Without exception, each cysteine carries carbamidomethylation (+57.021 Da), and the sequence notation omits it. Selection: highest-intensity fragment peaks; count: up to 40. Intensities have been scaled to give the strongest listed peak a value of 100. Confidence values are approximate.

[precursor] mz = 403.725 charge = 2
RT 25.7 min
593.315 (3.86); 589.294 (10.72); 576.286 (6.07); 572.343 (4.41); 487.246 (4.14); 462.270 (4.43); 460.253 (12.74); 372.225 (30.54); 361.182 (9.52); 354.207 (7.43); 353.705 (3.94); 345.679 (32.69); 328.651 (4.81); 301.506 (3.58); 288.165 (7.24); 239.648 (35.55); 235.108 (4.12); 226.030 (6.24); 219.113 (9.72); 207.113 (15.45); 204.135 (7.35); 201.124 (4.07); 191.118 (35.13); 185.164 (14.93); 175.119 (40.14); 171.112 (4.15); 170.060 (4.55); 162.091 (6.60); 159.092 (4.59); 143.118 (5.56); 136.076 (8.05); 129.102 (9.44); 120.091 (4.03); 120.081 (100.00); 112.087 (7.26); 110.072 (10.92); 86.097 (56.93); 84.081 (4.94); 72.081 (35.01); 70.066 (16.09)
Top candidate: FSSLPAGK
ID confidence: strong
Other candidates: none close
PTMs: none; Formula: C37H59N9O11; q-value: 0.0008; Observed mass: 805.435 Da; Stretches of unproven order: F1-S2, S3-L4, P5-A6, G7-K8
Peak annotations:
70.07,immonium P
84.08,immonium K-NH3
86.10,immonium L/I
120.08,immonium F
129.10,y1-H2O
204.14,y2
207.11,a2
235.11,b2
372.23,y4
572.34,y6

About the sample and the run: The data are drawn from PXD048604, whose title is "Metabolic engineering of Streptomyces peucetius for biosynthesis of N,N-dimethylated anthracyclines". Source organism: Streptomyces peucetius subsp. caesius. For digestion, trypsin was used. Instrument: Q Exactive HF (fragmentation by HCD).